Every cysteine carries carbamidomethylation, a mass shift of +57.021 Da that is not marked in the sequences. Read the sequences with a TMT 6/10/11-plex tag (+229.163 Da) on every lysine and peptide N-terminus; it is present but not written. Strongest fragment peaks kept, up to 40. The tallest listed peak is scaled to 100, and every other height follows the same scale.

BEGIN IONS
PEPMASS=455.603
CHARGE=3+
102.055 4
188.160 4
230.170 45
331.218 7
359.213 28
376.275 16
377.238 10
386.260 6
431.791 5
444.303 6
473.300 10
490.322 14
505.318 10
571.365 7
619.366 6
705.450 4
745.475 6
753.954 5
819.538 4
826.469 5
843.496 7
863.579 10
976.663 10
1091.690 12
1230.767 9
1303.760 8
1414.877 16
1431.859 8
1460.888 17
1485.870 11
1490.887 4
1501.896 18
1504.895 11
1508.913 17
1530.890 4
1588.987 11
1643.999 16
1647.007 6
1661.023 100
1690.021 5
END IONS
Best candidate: FLEQQNK
Confidence: tentative, 60%
Other possibilities: something unlisted, tentative, 40%
Assignments: 230.170 -> tag ion; 376.275 -> y1; 490.322 -> b2; 377.238 -> b1; 473.300 -> y2-NH3; 619.366 -> b3; 102.055 -> immonium E

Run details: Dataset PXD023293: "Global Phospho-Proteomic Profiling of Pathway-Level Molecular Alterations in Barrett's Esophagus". Material from Homo sapiens was analysed. Proteins were proteolysed with trypsin. Acquisition instrument: Q Exactive HF-X. Charge deconvolution was applied to those fragments whose charge was readable.